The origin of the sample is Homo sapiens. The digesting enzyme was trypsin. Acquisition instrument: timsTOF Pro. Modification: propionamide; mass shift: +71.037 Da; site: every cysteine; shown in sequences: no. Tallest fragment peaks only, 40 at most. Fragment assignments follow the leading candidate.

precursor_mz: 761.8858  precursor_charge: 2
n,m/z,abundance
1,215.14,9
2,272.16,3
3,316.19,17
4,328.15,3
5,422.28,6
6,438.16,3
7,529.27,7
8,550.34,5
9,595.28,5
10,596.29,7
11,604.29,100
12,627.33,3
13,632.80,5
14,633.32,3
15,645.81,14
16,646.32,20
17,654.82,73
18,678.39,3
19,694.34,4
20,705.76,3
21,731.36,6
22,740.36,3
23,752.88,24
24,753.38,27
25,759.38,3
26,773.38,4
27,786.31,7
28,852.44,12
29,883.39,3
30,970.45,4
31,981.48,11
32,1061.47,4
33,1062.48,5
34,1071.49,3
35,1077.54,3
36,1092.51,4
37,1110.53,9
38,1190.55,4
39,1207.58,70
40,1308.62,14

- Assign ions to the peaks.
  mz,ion
422.28,y3
550.34,y4
678.39,y5
852.44,y6
981.48,y7
1110.53,y8
1207.58,y9
604.29,y9²⁺
1308.62,y10
654.82,y10²⁺
215.14,b2
316.19,b3
1092.51,y8-H2O
1190.55,y9-NH3
595.28,y9-H2O²⁺
645.81,y10-H2O²⁺
752.88,precursor-H2O²⁺
753.38,precursor-NH3²⁺
786.31,int(PEECQQ)
646.32,y10-H2O²⁺ 13C

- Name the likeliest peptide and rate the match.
  TLTPEECQQFKK [99%]

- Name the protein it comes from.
  Septin-7 (SEPTIN7, Q16181), residues 198 to 209.